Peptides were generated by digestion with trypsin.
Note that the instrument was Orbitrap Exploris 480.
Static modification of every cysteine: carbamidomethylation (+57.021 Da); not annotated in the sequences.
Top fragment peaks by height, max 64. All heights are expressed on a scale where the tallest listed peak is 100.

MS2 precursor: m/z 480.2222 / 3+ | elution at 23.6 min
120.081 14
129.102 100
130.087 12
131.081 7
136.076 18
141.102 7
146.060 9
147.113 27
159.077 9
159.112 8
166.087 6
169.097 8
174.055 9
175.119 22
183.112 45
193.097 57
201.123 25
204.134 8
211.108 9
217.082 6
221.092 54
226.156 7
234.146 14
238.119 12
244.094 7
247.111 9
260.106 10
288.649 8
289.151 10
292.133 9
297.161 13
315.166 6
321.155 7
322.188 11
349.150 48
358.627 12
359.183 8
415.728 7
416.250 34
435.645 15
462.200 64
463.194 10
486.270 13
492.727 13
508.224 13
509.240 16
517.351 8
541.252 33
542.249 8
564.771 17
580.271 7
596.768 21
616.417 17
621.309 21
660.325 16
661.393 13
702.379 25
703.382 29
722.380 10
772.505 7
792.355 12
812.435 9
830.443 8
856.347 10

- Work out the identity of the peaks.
  175.119 → y1 +R
322.188 → y2 +F
580.271 → y4 +EE
856.347 → y6 +EM(ox)
492.727 → y7++ +K
541.252 → y8++ +P
792.355 → y6-CH4SO
596.768 → y9-H2O++
211.108 → b2-H2O
201.123 → a2
120.081 → imm. F

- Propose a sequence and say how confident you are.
  EVEPKEM(ox)EEFR
Probability: 0.99

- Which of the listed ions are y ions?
  y1, y2, y4, y6, y7 and y8.

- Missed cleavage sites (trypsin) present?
  The count is 1, after K5.

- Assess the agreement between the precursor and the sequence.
  Calculation gives m/z 480.2221, hence an error of +0.1 ppm.